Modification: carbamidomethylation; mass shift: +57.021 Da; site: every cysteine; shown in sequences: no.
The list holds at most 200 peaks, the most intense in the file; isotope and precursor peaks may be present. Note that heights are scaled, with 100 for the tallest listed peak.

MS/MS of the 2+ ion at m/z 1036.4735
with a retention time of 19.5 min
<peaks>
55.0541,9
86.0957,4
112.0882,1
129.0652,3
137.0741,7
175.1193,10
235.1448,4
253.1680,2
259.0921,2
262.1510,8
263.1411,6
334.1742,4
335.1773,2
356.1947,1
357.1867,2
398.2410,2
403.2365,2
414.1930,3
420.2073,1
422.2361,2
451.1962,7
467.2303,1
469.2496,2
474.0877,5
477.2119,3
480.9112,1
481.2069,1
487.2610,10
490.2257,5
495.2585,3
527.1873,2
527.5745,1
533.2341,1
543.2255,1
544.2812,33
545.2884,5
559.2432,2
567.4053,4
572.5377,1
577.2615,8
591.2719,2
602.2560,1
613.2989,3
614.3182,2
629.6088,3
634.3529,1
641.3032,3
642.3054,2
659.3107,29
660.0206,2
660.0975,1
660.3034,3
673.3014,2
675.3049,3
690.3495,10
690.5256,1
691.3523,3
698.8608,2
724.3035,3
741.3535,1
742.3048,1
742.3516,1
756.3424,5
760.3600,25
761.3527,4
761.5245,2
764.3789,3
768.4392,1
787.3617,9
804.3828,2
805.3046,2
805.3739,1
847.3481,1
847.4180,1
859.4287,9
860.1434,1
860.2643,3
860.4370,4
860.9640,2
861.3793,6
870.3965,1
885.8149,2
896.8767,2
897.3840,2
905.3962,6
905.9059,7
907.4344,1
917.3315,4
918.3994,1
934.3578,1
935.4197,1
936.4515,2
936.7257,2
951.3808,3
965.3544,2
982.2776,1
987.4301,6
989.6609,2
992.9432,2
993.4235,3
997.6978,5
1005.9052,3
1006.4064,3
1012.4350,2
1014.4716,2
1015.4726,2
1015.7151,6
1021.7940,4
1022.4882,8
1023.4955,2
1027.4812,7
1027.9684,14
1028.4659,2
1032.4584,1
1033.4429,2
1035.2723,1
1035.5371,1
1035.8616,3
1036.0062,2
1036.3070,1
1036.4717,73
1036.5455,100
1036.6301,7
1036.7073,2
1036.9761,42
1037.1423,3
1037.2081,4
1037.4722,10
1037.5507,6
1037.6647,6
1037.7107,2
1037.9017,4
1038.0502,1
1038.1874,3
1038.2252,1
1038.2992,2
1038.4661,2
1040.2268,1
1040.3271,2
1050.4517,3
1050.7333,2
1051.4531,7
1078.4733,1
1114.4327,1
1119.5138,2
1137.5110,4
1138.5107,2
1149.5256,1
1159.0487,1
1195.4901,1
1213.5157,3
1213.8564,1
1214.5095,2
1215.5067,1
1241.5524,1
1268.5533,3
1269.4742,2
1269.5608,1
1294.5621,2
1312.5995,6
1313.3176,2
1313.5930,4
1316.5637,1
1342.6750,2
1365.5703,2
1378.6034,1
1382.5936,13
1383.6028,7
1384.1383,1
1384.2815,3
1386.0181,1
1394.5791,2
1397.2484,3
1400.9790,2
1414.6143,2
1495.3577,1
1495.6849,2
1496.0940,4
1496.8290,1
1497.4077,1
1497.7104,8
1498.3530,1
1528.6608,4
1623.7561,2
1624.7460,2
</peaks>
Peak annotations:
mz,ion
175.1193,y1
262.1510,y2
487.2610,y4
544.2812,y5
659.3107,y6
760.3600,y7
859.4287,y8
1022.4882,y9
1137.5110,y10
1268.5533,y11
1382.5936,y12
1495.6849,y13
1623.7561,y14
905.3962,y16^2
263.1411,b2
334.1742,b3
577.2615,b5
690.3495,b6
804.3828,b7
935.4197,b8
1050.4517,b9
1213.5157,b10
1312.5995,b11
1528.6608,b13
469.2496,y4-18
641.3032,y6-18
742.3516,y7-18
1119.5138,y10-18
1365.5703,y12-17
861.3793,y15-17^2
896.8767,y16-17^2
559.2432,b5-18
787.3617,b7-17
918.3994,b8-17
1032.4584,b9-18
1033.4429,b9-17
1195.4901,b10-18
1294.5621,b11-18
235.1448,a2
907.4344,a8
1027.4812,precursor-18^2
1027.9684,precursor-17^2
1036.4717,precursor^2
356.1947,int. QLN
86.0957,imm(L/I)
112.0882,imm(R-17)
335.1773,b3 isotope
545.2884,y5 isotope
642.3054,y6-18 isotope
691.3523,b6 isotope
860.4370,y8 isotope
897.3840,y16-17^2 isotope
905.9059,y16^2 isotope
1023.4955,y9 isotope
1028.4659,precursor-17^2 isotope
1138.5107,y10 isotope
1214.5095,b10 isotope
1215.5067,b10 2nd isotope
1269.5608,y11 isotope
1313.5930,b11 isotope
1383.6028,y12 isotope
1624.7460,y14 isotope
Ranked matches:
1. VYADQLNMDYVTN(+0.98)GPQSR [0.99]
Precursor error: +0.4 ppm
Share of listed intensity explained: 48%
Bonds covered: 15 of 17
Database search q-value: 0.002
Order taken from the database: V1-Y2, P15-Q16

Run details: Sample species: Equus caballus. Sample details: material: spermatozoa; method: reversed-phase UHPLC, positive ESI, Q-TOF, auto MS/MS, label-free. Protease for the digest: trypsin. Peptide fragmentation: CID.